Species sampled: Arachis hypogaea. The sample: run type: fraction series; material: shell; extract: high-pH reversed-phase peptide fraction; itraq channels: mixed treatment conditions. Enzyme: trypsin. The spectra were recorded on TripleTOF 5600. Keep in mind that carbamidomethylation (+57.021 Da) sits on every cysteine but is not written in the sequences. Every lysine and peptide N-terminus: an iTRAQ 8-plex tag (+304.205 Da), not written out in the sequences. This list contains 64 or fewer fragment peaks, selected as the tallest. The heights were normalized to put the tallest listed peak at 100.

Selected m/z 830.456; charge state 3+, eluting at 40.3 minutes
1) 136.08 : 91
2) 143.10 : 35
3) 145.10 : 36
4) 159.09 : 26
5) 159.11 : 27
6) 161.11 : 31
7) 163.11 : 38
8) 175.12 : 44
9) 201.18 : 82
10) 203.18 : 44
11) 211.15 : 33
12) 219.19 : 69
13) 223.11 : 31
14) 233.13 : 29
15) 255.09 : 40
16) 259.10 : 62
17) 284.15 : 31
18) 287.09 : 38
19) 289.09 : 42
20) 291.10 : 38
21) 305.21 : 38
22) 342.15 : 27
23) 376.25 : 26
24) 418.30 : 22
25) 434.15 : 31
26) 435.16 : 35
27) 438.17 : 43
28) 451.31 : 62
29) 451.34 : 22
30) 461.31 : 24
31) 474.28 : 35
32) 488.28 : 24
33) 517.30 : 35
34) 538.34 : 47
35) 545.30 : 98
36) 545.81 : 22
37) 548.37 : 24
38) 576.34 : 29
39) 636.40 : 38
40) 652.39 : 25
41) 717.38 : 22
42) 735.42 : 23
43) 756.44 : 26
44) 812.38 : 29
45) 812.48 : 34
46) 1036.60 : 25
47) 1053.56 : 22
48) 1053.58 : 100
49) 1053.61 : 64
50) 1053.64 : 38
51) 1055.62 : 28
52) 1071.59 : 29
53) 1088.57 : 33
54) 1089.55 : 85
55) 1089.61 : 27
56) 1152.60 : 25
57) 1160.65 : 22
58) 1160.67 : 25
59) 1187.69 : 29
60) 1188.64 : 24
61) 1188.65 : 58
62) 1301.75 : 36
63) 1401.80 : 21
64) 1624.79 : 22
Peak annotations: nothing assigned
First choice: no peptide assigned
Neutral mass: 2488.346 Da